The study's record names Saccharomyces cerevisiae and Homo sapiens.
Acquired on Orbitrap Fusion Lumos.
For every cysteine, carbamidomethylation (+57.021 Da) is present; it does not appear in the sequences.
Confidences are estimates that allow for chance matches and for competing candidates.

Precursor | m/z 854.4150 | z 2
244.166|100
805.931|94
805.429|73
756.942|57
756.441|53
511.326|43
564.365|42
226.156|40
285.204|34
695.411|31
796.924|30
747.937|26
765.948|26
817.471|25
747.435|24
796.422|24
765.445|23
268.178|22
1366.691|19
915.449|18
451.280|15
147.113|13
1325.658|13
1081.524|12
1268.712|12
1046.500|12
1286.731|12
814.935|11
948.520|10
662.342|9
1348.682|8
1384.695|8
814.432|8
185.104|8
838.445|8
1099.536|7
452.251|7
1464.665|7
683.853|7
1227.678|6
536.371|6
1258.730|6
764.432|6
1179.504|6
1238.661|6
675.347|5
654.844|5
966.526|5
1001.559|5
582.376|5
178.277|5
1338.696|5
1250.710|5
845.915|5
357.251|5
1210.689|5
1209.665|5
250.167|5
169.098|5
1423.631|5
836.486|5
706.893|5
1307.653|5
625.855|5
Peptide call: KRPS(ph)LPSS(ph)PSPGLPK (confidence 85%); else KRPS(ph)LPS(ph)SPSPGLPK (confidence 15%)
The fragments leave the site open.
Elemental formula: C69H120N20O26P2; Monoisotopic mass: 1706.8158 Da; Mass error: -0.2 ppm; Matched intensity: 57%; Bond coverage: 7 of 14
Marked peaks under the best match: 147.11 = y1; 244.17 = y2; 357.25 = y3; 511.33 = y5; 695.41 = y7; 1046.50 = y10; 1423.63 = y13; 285.20 = b2; 662.34 = b5; 1464.67 = b13; 226.16 = y2-H2O; 764.43 = y8-H3PO4; 948.52 = y10-H3PO4; 1325.66 = y13-H3PO4; 268.18 = b2-NH3; 451.28 = b4-H3PO4; 564.37 = b5-H3PO4; 915.45 = b8-H3PO4; 1099.54 = b10-H3PO4; 1179.50 = b10-H2O; 1366.69 = b13-H3PO4; 683.85 = b13-H3PO4²⁺; 805.43 = prec-H3PO4²⁺; 452.25 = PSPGL internal; 805.93 = prec-H3PO4²⁺ M+1